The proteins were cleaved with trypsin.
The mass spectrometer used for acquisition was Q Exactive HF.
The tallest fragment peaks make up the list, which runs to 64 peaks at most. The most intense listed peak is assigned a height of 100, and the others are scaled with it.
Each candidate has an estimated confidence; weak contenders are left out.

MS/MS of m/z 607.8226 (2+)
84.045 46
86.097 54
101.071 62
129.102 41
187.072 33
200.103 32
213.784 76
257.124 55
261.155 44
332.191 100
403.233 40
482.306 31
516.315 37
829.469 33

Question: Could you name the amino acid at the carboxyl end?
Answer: It is lysine (K).

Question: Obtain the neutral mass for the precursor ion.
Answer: 1213.631 Da, where the mass equals 2 times (m/z − 1.00728).

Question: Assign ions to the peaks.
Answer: 261.155: y3; 332.191: y4; 403.233: y5; 516.315: y6; 829.469: y9; 187.072: b2; 129.102: y1-H2O; 200.103: AQ internal; 257.124: GAQ internal; 84.045: immonium E-H2O; 86.097: immonium L/I; 101.071: immonium Q

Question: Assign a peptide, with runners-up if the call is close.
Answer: EGAQEAILAAGGK
Chance of being right: 0.90
Other contenders: EGAQEAIIAAGGK (0.10)

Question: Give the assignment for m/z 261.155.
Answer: The peak at m/z 261.155 belongs to y3, i.e. the last 3 residues (GGK), charge 1+.

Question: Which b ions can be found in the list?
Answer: b2.

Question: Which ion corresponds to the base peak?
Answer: The signal at m/z 332.191 corresponds to y4, namely the last 4 residues (AGGK), charge 1+.